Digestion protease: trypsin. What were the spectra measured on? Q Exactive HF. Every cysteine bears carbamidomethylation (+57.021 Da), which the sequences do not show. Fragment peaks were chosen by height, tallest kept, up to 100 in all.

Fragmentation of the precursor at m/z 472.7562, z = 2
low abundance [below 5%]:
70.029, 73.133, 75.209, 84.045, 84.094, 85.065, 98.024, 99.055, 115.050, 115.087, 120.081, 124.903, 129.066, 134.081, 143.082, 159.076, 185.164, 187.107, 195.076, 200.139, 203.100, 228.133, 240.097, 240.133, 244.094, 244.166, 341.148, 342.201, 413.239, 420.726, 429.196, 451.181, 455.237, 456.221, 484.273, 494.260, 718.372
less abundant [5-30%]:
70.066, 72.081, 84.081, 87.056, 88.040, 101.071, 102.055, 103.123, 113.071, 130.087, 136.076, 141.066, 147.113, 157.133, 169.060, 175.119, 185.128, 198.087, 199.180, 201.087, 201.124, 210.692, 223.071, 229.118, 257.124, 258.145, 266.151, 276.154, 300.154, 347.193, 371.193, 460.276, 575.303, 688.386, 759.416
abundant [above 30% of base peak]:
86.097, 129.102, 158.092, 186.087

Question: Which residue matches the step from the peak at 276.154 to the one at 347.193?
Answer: A difference of 71.039 is observed; it matches alanine (A), residue mass 71.037.

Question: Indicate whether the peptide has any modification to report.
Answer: No, nothing to report.

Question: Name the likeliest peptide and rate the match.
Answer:
  NAADLIAEK | very high, 98%

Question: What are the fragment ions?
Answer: E-H2O immonium (84.05), K-NH3 immonium (84.08), L/I immonium (86.10), a1 (87.06), D immonium (88.04), E immonium (102.06), AA-CO internal (115.09), y1-H2O (129.10), y1-NH3 (130.09), AA internal (143.08), y1 (147.11), IA-CO internal (157.13), a2 (158.09), b2-NH3 (169.06), IA internal (185.13), b2 (186.09), AE internal (201.09), DL-CO internal (201.12), DL internal (229.12), b3-NH3 (240.10), b3 (257.12), y2-H2O (258.15), y2 (276.15), ADL internal (300.15), DLI internal (342.20), y3 (347.19), AADL internal (371.19), ADLI internal (413.24), y4 (460.28), y6 (688.39), y7 (759.42)

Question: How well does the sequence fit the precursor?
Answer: The computed m/z is 472.7560; the error is therefore +0.4 ppm.

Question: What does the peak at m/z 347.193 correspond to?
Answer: The peak at m/z 347.193 comes from y3, that is, the last 3 residues (AEK), charge 1+.

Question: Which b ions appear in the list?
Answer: b2 and b3.

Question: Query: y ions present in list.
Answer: y1, y2, y3, y4, y6 and y7.